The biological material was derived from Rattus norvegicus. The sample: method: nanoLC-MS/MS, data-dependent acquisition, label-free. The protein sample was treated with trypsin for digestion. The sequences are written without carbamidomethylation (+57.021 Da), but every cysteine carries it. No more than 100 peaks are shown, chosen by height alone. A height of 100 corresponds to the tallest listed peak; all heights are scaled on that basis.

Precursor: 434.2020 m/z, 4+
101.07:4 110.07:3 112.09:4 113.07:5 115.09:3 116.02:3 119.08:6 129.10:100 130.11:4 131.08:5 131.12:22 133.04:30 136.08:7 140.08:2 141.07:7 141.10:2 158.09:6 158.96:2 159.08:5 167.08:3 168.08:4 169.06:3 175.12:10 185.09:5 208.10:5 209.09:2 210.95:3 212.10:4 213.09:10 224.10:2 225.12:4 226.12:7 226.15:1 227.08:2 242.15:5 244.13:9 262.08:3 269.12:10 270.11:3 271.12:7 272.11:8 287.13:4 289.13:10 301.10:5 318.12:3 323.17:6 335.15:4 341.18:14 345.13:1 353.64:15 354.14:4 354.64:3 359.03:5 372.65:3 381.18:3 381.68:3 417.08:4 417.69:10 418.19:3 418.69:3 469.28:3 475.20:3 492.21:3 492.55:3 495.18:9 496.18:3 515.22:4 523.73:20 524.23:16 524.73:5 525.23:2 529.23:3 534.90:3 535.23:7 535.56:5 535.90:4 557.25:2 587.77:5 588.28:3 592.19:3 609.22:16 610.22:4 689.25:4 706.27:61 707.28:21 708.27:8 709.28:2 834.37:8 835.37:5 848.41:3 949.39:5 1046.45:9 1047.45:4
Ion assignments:
  175.12 y1 +R
  335.15 y2 +C
  168.08 y2^2+
  495.18 y3 +C
  609.22 y4 +N
  706.27 y5 +P
  353.64 y5^2+
  834.37 y6 +K
  417.69 y6^2+
  949.39 y7 +D
  475.20 y7^2+
  1046.45 y8 +P
  523.73 y8^2+
  587.77 y9^2+ +K
  242.15 b2 +LQ
  158.09 y1-NH3
  318.12 y2-NH3
  592.19 y4-NH3
  689.25 y5-NH3
  345.13 y5-NH3^2+
  515.22 y8-NH3^2+
  225.12 b2-NH3
  269.12 QGT-H2O internal
  287.13 QGT internal
  341.18 KPD internal
  469.28 KPDK internal
  101.07 imm. Q
  112.09 imm. R-NH3
  133.04 imm. C(cam)
  354.14 y5^2+ isotope
  354.64 y5^2+ 2nd isotope
  418.19 y6^2+ isotope
  496.18 y3 isotope
  524.23 y8^2+ isotope
  524.73 y8^2+ 2nd isotope
  525.23 y8^2+ 3rd isotope
  588.28 y9^2+ isotope
  610.22 y4 isotope
  707.28 y5 isotope
  835.37 y6 isotope
  1047.45 y8 isotope
Candidate: LQGTCKPDKPNCCR (99%)
Formula: C68H116N24O23S3
Cleavages seen: 10 of 13
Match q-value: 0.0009
Taxon: Rattus norvegicus
Precursor neutral mass: 1732.779 Da